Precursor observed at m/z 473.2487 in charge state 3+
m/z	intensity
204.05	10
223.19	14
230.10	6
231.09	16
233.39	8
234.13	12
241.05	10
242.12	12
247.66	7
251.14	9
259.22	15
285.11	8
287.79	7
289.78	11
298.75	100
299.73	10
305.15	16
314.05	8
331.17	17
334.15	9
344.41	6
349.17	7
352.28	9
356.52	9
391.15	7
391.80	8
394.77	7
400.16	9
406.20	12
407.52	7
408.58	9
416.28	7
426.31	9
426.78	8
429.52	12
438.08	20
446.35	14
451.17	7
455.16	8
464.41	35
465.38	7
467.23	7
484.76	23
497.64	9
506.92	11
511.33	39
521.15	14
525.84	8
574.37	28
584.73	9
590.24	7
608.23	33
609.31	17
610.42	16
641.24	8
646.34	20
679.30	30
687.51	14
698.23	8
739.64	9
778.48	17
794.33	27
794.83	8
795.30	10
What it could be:
#1 RKPEIDASDTTGK, probability 0.99
Modifications: none
Theoretical neutral mass: 1416.7209 Da
Error: +2.4 ppm
Matched intensity: 26%
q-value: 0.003
Measured neutral mass: 1416.724 Da
Order not shown by the fragments: R1-K2, P3-E4, G12-K13
Fragment ions: 204.05 (y2), 285.11 (b2), 305.15 (y3), 406.20 (y4), 467.23 (p-18^3), 506.92 (b9^2), 511.33 (b4), 521.15 (y5), 590.24 (y6-18), 608.23 (y6), 609.31 (y6+i), 679.30 (y7), 794.33 (y8)

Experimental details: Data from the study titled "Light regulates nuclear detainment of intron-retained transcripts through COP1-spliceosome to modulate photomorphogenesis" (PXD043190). Sample from Arabidopsis thaliana. The sample: genotype: DCS5 overexpression (YFP tag); treatment: immunoprecipitation bait DCS5 (YFP tag). enzyme=trypsin. Measured on Orbitrap Fusion (HCD). Expect fragment mass errors of up to 0.5 m/z.